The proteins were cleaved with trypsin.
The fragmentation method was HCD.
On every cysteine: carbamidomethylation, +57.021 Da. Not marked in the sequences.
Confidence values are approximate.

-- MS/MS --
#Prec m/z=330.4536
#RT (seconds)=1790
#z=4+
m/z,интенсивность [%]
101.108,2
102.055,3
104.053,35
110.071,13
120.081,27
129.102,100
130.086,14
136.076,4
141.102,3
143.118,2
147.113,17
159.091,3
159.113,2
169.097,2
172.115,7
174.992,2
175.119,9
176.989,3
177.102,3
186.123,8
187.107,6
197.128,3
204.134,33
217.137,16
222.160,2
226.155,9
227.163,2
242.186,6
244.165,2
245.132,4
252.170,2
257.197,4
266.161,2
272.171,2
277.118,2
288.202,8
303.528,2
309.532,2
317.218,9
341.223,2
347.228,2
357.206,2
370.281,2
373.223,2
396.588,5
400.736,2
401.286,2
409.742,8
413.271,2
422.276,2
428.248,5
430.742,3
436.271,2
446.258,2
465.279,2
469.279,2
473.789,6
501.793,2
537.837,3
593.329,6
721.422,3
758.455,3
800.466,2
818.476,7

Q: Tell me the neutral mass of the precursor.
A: Evaluating 4 × (m/z − 1.00728) gives 1317.785 Da.

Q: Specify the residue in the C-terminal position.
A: Lysine, K.

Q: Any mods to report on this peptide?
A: No modifications to list.

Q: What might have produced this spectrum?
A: MLKKPKFELGK
Confidence: 0.99

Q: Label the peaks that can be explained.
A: Imm-K = 101.108; Imm-E = 102.055; Imm-M = 104.053; Imm-F = 120.081; y1-H2O = 129.102; y1-NH3 = 130.086; y1 = 147.113; y3++ = 159.113; y2-H2O = 186.123; y2-NH3 = 187.107; y2 = 204.134; a2 = 217.137; int. KP = 226.155; int. LK = 242.186; b2 = 245.132; int. KK = 257.197; int. FE = 277.118; y3 = 317.218; int. LKK = 370.281; b3 = 373.223; y10+++ = 396.588; y7-H2O++ = 400.736; y7++ = 409.742; y4-H2O = 428.248; y4 = 446.258; y8-NH3++ = 465.279; y8++ = 473.789; b8++ = 501.793; y9++ = 537.837; y5 = 593.329; y6 = 721.422; y7-H2O = 800.466; y7 = 818.476

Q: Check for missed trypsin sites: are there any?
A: n = 2; after K3 and K6.

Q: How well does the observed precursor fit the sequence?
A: The theoretical m/z is 330.4533, which gives an error of +0.8 ppm.

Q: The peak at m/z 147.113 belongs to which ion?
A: m/z 147.113 corresponds to y1, i.e. the last residue (K), charge 1+.